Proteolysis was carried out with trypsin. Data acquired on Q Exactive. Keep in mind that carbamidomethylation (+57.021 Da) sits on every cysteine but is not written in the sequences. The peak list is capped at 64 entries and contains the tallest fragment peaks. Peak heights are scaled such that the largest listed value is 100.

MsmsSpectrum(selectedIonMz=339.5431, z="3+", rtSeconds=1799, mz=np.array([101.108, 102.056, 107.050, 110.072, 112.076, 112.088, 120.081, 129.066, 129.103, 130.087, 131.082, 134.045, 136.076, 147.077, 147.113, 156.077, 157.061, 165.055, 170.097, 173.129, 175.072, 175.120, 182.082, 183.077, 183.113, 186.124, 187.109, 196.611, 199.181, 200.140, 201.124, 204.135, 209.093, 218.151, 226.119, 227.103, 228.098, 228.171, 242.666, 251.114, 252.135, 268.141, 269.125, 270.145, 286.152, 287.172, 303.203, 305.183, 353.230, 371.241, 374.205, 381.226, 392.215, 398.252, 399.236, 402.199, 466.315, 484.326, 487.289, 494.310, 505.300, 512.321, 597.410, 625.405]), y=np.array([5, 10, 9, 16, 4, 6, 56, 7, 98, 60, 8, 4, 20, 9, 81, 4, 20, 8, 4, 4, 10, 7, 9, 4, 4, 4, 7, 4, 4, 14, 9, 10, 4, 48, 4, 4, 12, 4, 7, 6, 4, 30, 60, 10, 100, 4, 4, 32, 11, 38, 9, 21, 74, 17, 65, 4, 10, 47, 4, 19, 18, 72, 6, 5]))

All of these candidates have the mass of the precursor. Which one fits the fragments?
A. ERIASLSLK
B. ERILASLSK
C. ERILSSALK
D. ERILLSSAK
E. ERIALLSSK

Best fit: D

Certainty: confident
Fragment annotation:
  147.113 y1
  218.151 y2
  305.183 y3
  392.215 y4
  196.611 y4²⁺
  505.300 y5
  286.152 b2
  399.236 b3
  512.321 b4
  625.405 b5
  129.103 y1-H2O
  130.087 y1-NH3
  200.140 y2-H2O
  201.124 y2-NH3
  287.172 y3-H2O
  374.205 y4-H2O
  487.289 y5-H2O
  268.141 b2-H2O
  269.125 b2-NH3
  381.226 b3-H2O
  494.310 b4-H2O
  102.056 a1
  371.241 a3
  484.326 a4
  597.410 a5
  147.077 int(SS-CO)
  157.061 int(SS-H2O)
  175.072 int(SS)
  101.108 immonium K
  112.088 immonium R-NH3